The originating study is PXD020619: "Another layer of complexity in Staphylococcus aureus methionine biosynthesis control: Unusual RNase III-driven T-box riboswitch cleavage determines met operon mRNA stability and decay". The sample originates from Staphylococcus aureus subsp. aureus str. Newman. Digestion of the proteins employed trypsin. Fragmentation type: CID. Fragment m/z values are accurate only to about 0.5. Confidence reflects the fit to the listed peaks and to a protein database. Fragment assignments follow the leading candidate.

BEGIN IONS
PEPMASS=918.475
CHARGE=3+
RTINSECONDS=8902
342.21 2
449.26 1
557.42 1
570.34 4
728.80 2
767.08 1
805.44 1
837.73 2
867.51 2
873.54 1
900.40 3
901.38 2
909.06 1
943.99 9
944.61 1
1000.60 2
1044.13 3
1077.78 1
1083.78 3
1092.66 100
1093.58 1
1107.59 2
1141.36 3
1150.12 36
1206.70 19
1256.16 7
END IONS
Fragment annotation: 1107.59 (y10); 943.99 (y17++); 1044.13 (y19++); 1092.66 (y20++); 728.80 (y20+++); 1150.12 (y21++); 1206.70 (y22++); 1256.16 (y23++); 342.21 (b3); 570.34 (b5); 867.51 (b8); 1083.78 (y20-H2O++); 1141.36 (y21-H2O++)
Match: LEVLDPSLPIDLIIDYAHTADGMNK, 0.99
Molecular formula: C123H197N29O40S
Calculated mass: 2752.3993 Da
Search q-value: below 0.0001
From protein: UDP-N-acetylmuramoyl-L-alanyl-D-glutamate--L-lysine ligase (murE, P65479)
Location: 336-360
Organism: Staphylococcus aureus
Precursor neutral mass: 2752.403 Da
Residues the ladder does not order: L1-E2, S7-L8, P9-D15, Y16-K25